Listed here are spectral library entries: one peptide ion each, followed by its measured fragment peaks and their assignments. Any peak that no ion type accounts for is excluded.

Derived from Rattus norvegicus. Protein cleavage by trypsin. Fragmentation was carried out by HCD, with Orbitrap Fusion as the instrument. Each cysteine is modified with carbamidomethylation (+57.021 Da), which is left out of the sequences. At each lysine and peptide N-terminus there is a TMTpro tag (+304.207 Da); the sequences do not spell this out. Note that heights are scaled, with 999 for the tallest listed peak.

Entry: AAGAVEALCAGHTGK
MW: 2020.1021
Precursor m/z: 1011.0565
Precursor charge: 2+
mz;Relative intensity;Ion
305.21;385;cleaved tag
348.26;221;a1
376.25;999;b1
447.29;447;b2
451.32;402;y1
504.31;400;b3
508.34;847;y2
547.35;161;a4
575.35;734;b4
609.39;943;y3
646.42;119;a5
674.42;761;b5
746.45;554;y4
785.46;119;b6-H2O
803.46;816;b6
874.50;676;b7
987.58;456;b8
1002.05;318;precursor-H2O(2+)
1034.54;362;y7
1147.62;418;b9
1218.65;349;b10
1347.70;290;y10
1384.73;167;a12
1412.73;203;b12
1446.78;160;y11
1645.87;273;y14
//
Certainty: 99%

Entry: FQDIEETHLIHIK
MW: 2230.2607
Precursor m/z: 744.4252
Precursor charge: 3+
mz;Relative intensity;Ion
120.08;52;imm F
211.12;56;internal-TH-CO
223.16;129;internal-HL-CO
239.11;52;internal-TH
251.15;184;internal-HL
259.09;45;internal-EE
305.21;174;cleaved tag
350.14;23;internal-ETH-H2O
351.23;201;y3(2+)
352.20;63;internal-THL
364.23;88;internal-HLI
368.16;27;internal-ETH
407.78;36;y4(2+)
424.29;36;a1
451.32;999;y1
452.28;122;b1
464.32;29;y5(2+)
532.85;27;y6(2+)
564.40;586;y2
580.34;88;b2
643.82;221;b8-H2O(2+)
652.82;457;b8(2+)
695.37;467;b3
701.46;695;y3
709.37;266;b9(2+)
765.91;103;b10(2+)
768.95;30;y10(2+)
808.45;208;b4
814.55;331;y4
834.44;32;b11(2+)
927.63;96;y5
937.49;197;b5
1066.54;230;b6
1139.59;36;a7
1149.57;205;b7-H2O
1165.74;24;y7
1167.58;420;b7
1304.64;47;b8
1417.72;30;b9
1530.81;29;b10
//
Certainty: 99%

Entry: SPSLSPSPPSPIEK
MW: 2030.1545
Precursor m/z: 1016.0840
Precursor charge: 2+
mz;Relative intensity;Ion
157.10;29;internal-PS-CO
167.08;20;internal-PS-H2O
185.09;62;internal-PS
264.13;43;internal-PSP-H2O
282.14;105;internal-PSP
305.21;206;cleaved tag
364.25;160;a1
385.21;46;internal-PSLS
392.25;843;b1
451.32;421;y1
466.23;18;internal-PSPPS
482.26;17;internal-PSLSP
492.28;62;internal-PPSPI
536.32;369;y7(2+)
548.34;47;a3
558.32;55;b3-H2O
562.35;34;y2-H2O
569.29;34;internal-PSLSPS
576.33;273;b3
580.36;264;y2
621.32;107;internal-PPSPIE
628.36;25;y9(2+)
661.42;211;a4
671.40;47;b4-H2O
671.88;28;y10(2+)
689.41;291;b4
693.44;20;y3
748.45;87;a5
758.44;106;b5-H2O
772.48;19;y4-H2O
776.45;513;b5
790.50;516;y4
820.46;43;y13(2+)
859.52;25;y5-H2O
873.50;28;b6
877.53;137;y5
932.54;43;a7
942.52;35;b7-H2O
960.53;277;b7
974.58;200;y6
1007.08;25;precursor-H2O(2+)
1053.63;41;y7-H2O
1071.64;999;y7
1158.67;90;y8
1241.67;44;b10
1255.72;225;y9
1342.75;89;y10
1455.83;17;y11
1639.92;61;y13
//
Certainty: 99%